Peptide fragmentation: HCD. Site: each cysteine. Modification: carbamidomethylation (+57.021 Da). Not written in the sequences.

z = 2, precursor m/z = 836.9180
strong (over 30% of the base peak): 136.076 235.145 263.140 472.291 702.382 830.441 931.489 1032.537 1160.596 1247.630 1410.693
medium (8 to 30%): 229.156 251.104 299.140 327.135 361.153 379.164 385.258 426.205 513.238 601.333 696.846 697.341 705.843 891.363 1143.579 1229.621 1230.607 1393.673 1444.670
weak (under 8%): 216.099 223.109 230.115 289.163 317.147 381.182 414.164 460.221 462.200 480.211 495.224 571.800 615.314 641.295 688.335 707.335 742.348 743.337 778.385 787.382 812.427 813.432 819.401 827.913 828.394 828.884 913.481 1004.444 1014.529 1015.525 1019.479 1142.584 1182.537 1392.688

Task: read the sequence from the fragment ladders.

The neutral mass calculated from the precursor m/z 836.9180 and charge 2+ is 1671.821 Da.

Take water plus a proton (19.018) as the start and read the y series from the C-terminus:
y2 229.156: +210.138 = tentatively L/I + P, order unknown
y3 385.258: +156.102 = R
y4 472.291: +87.033 = S
y5 601.333: +129.042 = E
y6 702.382: +101.049 = T
y7 830.441: +128.059 = Q
y8 931.489: +101.048 = T
y9 1032.537: +101.048 = T
y10 1160.596: +128.059 = Q
y11 1247.630: +87.034 = S
y12 1410.693: +163.063 = Y
From the last y ion to the whole peptide (MH+): 262.14 = tentatively V + Y, order unknown

b ladder from the N-terminus, baseline proton = 1.007:
b2 263.140: +262.133 = tentatively V + Y, order unknown
b3 426.205: +163.065 = Y
b4 513.238: +87.033 = S
b5 641.295: +128.057 = Q
b6 742.348: +101.053 = T
b? 1444.670: +702.322 = a gap of unknown composition
Delta (MH+ - H2O - last b): 210.15 = tentatively L/I + P, order unknown

These singly charged ions give only part of the sequence: [262.133]YSQTTQTESR[210.138].

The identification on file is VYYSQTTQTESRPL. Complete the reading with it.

Gap 262.133 -> VY (262.132)
Gap 210.138 -> PL (210.137)
Calculated mass 1671.810 Da; observed 1671.821 Da.

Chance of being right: 0.99
Explained peaks: 229.156 y2; 385.258 y3; 472.291 y4; 601.333 y5; 702.382 y6; 830.441 y7; 931.489 y8; 1032.537 y9; 1160.596 y10; 1247.630 y11; 1410.693 y12; 705.843 y12^2+; 787.382 y13^2+; 263.140 b2; 426.205 b3; 513.238 b4; 641.295 b5; 742.348 b6; 1444.670 b12; 812.427 y7-H2O; 913.481 y8-H2O; 1014.529 y9-H2O; 1142.584 y10-H2O; 1143.579 y10-NH3; 571.800 y10-H2O^2+; 1229.621 y11-H2O; 1230.607 y11-NH3; 615.314 y11-H2O^2+; 1392.688 y12-H2O; 1393.673 y12-NH3; 696.846 y12-H2O^2+; 697.341 y12-NH3^2+; 495.224 b4-H2O; 235.145 a2; 827.913 p-H2O^2+; 216.099 int(SQ); 223.109 int(YS-CO); 230.115 int(QT); 251.104 int(YS); 299.140 int(YY-CO); 317.147 int(SQT); 327.135 int(YY); 361.153 int(YSQ-H2O); 379.164 int(YSQ); 480.211 int(YSQT); 136.076 imm Y; 1015.525 y9-H2O isotope